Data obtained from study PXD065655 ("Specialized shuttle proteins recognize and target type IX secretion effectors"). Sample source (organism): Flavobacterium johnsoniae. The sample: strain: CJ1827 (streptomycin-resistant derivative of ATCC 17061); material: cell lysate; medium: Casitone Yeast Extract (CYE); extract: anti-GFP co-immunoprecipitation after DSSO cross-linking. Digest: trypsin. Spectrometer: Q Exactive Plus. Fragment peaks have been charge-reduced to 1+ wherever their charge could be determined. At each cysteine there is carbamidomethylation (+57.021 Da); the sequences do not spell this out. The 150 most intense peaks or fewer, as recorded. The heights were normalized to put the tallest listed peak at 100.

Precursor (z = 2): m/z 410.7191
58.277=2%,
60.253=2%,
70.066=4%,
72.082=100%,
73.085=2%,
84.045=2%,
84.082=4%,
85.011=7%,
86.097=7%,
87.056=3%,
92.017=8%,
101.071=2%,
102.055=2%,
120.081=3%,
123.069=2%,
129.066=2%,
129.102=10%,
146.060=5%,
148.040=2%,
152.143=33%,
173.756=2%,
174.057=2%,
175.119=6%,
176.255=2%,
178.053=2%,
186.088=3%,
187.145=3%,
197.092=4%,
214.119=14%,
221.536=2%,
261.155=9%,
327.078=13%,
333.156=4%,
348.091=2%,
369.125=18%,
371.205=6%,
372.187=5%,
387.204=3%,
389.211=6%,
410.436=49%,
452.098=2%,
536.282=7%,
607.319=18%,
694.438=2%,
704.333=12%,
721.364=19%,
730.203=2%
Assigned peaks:
mz,ion
72.08,imm V
73.09,imm V 13C
84.05,imm Q-NH3
84.08,imm K-NH3
87.06,imm N
101.07,imm Q
120.08,imm F
129.10,y1-H2O
186.09,int NA
197.09,b2-NH3
214.12,b2
261.16,y2
333.16,int NAF
371.21,y3-H2O
372.19,y3-NH3
389.21,y3
536.28,y4
607.32,y5
704.33,y6-NH3
721.36,y6
Putative IDs:
1. VNAFQNK: 0.99
Chemical formula: C36H57N11O11
Explained intensity: 55%
Source protein: Iron complex outermembrane recepter protein (SAMN05444388_11291, A0A1M5TY00)
Taxon: Flavobacterium johnsoniae
Stretches of unproven order: N6-K7